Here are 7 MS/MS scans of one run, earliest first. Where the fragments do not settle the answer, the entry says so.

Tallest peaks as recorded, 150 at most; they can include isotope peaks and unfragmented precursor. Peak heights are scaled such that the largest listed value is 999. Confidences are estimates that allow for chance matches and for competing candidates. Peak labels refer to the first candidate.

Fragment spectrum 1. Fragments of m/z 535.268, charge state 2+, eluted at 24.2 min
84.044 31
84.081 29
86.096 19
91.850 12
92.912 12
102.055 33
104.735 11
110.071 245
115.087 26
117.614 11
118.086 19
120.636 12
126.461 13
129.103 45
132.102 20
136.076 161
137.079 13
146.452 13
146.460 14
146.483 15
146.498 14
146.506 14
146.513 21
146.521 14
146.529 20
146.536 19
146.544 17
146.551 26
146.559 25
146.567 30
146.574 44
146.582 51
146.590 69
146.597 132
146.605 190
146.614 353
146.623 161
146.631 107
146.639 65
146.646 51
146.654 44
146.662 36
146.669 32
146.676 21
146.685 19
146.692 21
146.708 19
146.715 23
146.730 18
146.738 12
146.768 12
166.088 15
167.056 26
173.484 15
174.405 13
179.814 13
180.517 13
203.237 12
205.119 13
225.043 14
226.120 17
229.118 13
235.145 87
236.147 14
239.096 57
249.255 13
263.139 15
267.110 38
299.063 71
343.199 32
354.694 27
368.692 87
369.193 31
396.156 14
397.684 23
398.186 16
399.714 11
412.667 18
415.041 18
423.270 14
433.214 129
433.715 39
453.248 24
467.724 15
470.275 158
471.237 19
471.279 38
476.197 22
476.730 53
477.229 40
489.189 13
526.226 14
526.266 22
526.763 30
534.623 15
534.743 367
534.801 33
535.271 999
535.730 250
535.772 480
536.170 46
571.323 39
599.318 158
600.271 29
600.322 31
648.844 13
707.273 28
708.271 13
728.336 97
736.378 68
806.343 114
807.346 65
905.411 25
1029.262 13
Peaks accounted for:
  118.086 y1
  205.119 y2
  600.271 y5
  470.275 b4
  599.318 b5
  736.378 b6
  368.692 b6^2+
  433.214 b7^2+
  476.730 b8^2+
  453.248 b4-NH3
  467.724 b8-H2O^2+
  571.323 a5
  526.266 prec-H2O^2+
  535.271 prec^2+
  396.156 internal-EHE
  84.044 Imm-E-H2O
  102.055 Imm-E
  110.071 Imm-H
  369.193 b6^2+ 13C
  433.715 b7^2+ 13C
  471.279 b4 13C
  477.229 b8^2+ 13C
  535.772 prec^2+ 13C
  600.322 b5 13C
First choice: RVVDEHESV - 0.75
Precursor neutral mass: 1068.521 Da

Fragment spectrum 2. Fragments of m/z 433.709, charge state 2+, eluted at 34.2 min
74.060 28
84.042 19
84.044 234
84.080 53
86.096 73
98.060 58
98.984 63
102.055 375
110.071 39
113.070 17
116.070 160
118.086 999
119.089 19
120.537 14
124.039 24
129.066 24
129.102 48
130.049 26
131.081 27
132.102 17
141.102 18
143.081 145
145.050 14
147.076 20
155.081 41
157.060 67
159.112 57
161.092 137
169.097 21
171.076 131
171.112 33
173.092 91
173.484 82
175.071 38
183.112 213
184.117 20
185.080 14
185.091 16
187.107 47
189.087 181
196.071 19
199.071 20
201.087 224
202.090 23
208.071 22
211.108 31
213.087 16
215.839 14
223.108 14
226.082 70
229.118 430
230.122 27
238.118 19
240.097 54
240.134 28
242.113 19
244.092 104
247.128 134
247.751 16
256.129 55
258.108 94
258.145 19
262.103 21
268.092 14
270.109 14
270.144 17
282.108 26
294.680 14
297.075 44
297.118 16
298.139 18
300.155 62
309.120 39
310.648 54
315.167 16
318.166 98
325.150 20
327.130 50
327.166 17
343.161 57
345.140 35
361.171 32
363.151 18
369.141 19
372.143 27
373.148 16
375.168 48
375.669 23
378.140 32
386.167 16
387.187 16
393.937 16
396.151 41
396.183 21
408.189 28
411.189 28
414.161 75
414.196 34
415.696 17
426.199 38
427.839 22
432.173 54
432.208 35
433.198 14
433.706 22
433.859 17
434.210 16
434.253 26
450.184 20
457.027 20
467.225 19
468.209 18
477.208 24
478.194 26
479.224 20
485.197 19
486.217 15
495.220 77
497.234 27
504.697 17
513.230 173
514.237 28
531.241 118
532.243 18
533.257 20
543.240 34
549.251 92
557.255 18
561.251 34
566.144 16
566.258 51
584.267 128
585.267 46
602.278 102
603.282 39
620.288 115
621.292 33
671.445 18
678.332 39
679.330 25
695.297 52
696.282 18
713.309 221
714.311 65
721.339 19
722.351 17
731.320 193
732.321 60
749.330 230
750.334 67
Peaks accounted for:
  118.086 y1
  247.128 y2
  318.166 y3
  678.332 y7
  189.087 b2
  363.151 b4
  450.184 b5
  549.251 b6
  620.288 b7
  749.330 b8
  229.118 y2-H2O
  300.155 y3-H2O
  171.076 b2-H2O
  258.108 b3-H2O
  345.140 b4-H2O
  531.241 b6-H2O
  602.278 b7-H2O
  731.320 b8-H2O
  161.092 a2
  721.339 a8
  433.706 prec^2+
  147.076 internal-SS-CO
  157.060 internal-SS-H2O
  159.112 internal-SV-CO
  169.097 internal-SV-H2O
  171.112 internal-VA
  173.092 internal-AE-CO
  175.071 internal-SS
  187.107 internal-SV
  201.087 internal-AE
  240.134 internal-SVA-H2O
  244.092 internal-SSS-H2O
  258.145 internal-SVA
  262.103 internal-SSS
  361.171 internal-SSSV
  387.187 internal-SVAE
  74.060 Imm-T
  84.044 Imm-E-H2O
  102.055 Imm-E
  119.089 y1 13C
  202.090 internal-AE 13C
  230.122 y2-H2O 13C
  434.210 prec^2+ 13C
  532.243 b6-H2O 13C
  603.282 b7-H2O 13C
  621.292 b7 13C
  679.330 y7 13C
  732.321 b8-H2O 13C
  750.334 b8 13C
First choice: STSSSVAEV - 0.95
Explained intensity: 57% | Backbone bonds with an ion: 6 of 8 | Precursor neutral mass: 865.403 Da

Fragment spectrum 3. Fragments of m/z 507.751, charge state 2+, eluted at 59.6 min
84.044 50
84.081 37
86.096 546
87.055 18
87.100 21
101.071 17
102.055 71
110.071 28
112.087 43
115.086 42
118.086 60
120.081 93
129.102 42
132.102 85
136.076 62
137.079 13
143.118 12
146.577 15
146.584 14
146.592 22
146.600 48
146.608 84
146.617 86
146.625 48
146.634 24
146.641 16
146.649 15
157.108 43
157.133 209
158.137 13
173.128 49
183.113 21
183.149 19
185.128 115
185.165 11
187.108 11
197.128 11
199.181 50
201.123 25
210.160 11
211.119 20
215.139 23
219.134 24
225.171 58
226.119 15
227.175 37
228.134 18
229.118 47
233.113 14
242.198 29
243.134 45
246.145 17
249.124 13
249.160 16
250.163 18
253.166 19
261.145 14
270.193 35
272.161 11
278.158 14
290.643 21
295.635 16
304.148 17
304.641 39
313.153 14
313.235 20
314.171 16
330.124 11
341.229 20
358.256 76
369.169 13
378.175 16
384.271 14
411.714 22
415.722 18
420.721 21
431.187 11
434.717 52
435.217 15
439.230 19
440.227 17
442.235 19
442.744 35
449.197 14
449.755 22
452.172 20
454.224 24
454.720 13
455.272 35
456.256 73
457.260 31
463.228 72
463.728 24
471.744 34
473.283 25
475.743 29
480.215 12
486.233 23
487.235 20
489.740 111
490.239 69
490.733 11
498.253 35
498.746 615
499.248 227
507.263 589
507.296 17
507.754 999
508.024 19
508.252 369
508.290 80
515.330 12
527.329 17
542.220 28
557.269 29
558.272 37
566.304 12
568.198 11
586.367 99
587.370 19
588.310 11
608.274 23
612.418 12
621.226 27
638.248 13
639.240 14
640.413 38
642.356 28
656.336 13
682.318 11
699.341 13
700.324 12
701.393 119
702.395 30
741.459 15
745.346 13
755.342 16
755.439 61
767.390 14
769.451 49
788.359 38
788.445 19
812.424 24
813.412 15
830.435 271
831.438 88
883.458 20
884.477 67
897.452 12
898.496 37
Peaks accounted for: -
First choice: not identified
Precursor neutral mass: 1013.487 Da
Some peaks fit a peptide that may have been co-isolated: ALEDARINL, 2+, precursor 507.78. Ions: y1 132.102, b2 185.128, y2 246.145, b3 314.171, y4 515.330, y5 586.367, b6 656.336, y6 701.393, y7 830.435, b8 883.458

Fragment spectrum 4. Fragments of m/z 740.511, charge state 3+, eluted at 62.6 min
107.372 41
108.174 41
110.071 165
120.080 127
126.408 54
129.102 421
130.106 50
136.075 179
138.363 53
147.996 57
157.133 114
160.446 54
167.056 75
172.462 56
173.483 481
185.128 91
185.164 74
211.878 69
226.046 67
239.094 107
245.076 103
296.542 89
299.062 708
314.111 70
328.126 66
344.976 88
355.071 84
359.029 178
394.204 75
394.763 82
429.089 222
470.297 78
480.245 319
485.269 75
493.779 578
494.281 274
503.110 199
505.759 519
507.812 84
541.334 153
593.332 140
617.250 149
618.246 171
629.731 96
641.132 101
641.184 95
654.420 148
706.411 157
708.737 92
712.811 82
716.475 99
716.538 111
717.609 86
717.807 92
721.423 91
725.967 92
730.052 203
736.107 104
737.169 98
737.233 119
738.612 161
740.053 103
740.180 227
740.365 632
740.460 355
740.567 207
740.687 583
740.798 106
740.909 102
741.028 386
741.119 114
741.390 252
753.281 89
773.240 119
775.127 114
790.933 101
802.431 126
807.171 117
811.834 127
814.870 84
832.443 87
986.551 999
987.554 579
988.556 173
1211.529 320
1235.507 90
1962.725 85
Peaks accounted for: -
First choice: not identified
Precursor neutral mass: 2218.511 Da

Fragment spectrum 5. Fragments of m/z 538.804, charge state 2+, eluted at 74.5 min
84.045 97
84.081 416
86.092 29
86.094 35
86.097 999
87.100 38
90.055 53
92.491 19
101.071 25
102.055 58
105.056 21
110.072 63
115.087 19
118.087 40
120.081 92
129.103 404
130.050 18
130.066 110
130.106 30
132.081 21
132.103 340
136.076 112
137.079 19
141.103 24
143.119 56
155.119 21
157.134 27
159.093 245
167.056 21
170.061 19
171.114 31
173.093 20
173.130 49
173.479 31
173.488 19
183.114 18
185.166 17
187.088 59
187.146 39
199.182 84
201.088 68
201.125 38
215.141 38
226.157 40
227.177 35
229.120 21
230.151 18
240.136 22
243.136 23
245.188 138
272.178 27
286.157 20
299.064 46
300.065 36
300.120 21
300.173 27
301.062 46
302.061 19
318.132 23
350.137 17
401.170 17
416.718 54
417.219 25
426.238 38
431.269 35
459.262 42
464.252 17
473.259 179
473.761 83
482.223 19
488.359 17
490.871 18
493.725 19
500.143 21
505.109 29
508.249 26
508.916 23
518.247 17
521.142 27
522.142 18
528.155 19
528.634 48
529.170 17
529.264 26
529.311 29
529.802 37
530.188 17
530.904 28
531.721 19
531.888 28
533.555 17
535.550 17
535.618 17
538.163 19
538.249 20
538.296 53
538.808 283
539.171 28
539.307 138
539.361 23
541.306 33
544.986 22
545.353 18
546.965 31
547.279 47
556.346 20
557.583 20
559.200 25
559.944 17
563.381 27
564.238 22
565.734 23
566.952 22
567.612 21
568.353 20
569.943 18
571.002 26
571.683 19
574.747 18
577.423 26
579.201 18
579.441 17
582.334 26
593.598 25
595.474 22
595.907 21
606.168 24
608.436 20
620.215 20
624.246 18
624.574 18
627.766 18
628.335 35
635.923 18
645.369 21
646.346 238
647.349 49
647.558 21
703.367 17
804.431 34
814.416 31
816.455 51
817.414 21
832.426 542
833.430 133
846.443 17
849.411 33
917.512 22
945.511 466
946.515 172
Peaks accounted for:
  132.103 y1
  245.188 y2
  431.269 y3
  230.151 b2
  547.279 b5
  646.346 b6
  832.426 b7
  416.718 b7^2+
  945.511 b8
  473.259 b8^2+
  227.177 y2-H2O
  529.264 b5-H2O
  628.335 b6-H2O
  814.416 b7-H2O
  464.252 b8-H2O^2+
  804.431 a7
  917.512 a8
  529.802 prec-H2O^2+
  538.808 prec^2+
  201.125 internal-EV-CO
  229.120 internal-EV
  272.178 internal-WL-CO
  286.157 internal-VW
  300.120 internal-TSE-H2O
  300.173 internal-WL
  318.132 internal-TSE
  84.045 Imm-E-H2O
  84.081 Imm-K-NH3
  86.097 Imm-L/I
  102.055 Imm-E
  159.093 Imm-W
  87.100 Imm-L/I 13C
  417.219 b7^2+ 13C
  473.761 b8^2+ 13C
  539.307 prec^2+ 13C
  647.349 b6 13C
  833.430 b7 13C
  946.515 b8 13C
First choice: KTTSEVWLI - 0.85
Explained intensity: 59% | Backbone bonds with an ion: 5 of 8 | Precursor neutral mass: 1075.593 Da

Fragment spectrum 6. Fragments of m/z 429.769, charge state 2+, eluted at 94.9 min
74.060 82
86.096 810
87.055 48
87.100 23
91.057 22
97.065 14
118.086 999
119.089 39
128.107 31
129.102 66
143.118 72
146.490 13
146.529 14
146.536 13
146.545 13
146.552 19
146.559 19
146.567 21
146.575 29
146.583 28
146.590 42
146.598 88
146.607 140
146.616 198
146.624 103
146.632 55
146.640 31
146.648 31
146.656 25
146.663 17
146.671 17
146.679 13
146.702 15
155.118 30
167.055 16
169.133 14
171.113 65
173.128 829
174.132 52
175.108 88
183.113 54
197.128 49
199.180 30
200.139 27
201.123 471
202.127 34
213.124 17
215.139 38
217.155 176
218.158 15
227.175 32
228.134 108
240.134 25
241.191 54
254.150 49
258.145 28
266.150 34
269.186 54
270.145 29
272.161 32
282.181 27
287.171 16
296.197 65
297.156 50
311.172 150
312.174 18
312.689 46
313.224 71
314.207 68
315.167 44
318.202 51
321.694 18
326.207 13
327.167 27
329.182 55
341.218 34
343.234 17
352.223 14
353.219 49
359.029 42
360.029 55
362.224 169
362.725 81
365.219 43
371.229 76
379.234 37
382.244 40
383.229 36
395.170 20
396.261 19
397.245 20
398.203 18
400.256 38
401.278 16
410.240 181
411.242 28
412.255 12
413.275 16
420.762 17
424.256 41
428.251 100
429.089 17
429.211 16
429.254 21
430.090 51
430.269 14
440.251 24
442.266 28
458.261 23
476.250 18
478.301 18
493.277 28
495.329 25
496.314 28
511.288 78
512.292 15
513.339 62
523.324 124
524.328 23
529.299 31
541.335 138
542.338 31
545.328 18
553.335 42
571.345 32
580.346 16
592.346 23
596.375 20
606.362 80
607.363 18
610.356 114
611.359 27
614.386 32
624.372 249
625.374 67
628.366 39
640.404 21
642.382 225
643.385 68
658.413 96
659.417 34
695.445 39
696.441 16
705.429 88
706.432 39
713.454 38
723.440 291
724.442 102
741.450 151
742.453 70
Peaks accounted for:
  118.086 y1
  217.155 y2
  318.202 y3
  545.328 y6
  658.413 y7
  201.123 b2
  314.207 b3
  371.229 b4
  541.335 b6
  642.382 b7
  741.450 b8
  413.275 y4-H2O
  640.404 y7-H2O
  183.113 b2-H2O
  296.197 b3-H2O
  353.219 b4-H2O
  410.240 b5-H2O
  523.324 b6-H2O
  624.372 b7-H2O
  723.440 b8-H2O
  173.128 a2
  343.234 a4
  513.339 a6
  614.386 a7
  713.454 a8
  420.762 prec-H2O^2+
  143.118 internal-LG-CO
  171.113 internal-LG
  197.128 internal-IT-H2O
  199.180 internal-LL-CO
  215.139 internal-IT
  227.175 internal-LL
  228.134 internal-LGG
  254.150 internal-GIT-H2O
  272.161 internal-GIT
  329.182 internal-GGIT
  341.218 internal-LLGG
  74.060 Imm-T
  86.096 Imm-L/I
  87.100 Imm-L/I 13C
  119.089 y1 13C
  174.132 a2 13C
  202.127 b2 13C
  218.158 y2 13C
  411.242 b5-H2O 13C
  524.328 b6-H2O 13C
  542.338 b6 13C
  625.374 b7-H2O 13C
  643.385 b7 13C
  659.417 y7 13C
  724.442 b8-H2O 13C
  742.453 b8 13C
First choice: SLLGGITVV - 0.95
Explained intensity: 63% | Backbone bonds with an ion: 6 of 8 | Precursor neutral mass: 857.523 Da

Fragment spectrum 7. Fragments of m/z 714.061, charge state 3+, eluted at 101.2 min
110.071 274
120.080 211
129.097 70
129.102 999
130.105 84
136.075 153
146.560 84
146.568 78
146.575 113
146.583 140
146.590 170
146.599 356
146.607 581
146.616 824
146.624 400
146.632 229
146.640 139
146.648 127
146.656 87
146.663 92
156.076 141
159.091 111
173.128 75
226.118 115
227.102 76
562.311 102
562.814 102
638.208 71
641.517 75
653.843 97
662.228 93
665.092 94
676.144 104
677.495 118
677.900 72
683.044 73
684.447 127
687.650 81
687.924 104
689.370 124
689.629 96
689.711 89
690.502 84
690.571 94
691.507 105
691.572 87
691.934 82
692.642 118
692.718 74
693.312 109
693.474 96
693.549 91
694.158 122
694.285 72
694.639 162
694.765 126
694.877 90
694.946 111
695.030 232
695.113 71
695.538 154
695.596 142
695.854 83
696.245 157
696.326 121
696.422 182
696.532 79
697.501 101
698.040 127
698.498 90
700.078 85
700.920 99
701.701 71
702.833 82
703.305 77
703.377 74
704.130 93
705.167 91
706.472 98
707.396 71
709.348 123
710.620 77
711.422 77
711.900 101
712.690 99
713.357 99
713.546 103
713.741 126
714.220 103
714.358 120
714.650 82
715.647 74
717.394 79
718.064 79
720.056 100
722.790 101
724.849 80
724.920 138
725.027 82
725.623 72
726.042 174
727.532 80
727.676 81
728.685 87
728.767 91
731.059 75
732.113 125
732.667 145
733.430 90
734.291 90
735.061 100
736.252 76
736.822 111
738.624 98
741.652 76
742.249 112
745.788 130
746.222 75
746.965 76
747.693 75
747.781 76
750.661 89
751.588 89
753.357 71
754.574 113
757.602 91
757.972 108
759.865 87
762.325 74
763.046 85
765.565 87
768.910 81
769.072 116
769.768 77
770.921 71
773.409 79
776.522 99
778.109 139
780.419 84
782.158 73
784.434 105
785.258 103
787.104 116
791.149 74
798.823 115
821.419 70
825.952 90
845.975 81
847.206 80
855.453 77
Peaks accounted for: -
First choice: unassigned
Precursor neutral mass: 2139.161 Da

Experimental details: Organism(s): Homo sapiens. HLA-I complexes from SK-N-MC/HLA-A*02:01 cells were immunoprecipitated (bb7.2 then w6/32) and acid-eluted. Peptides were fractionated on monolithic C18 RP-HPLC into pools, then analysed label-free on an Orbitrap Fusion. Conditions of this sample: run type: fraction series; strain: SK-N-MC expressing HLA-A*02:01; material: cells; health: Ewing sarcoma; treatment: interferon gamma; dose: 100 IU/mL; time: 24 h; extract: HLA class I peptides (bb7.2 immunoprecipitation); fraction: 9. The peptides went into the measurement without being digested by a protease. Acquired on Orbitrap Fusion with HCD.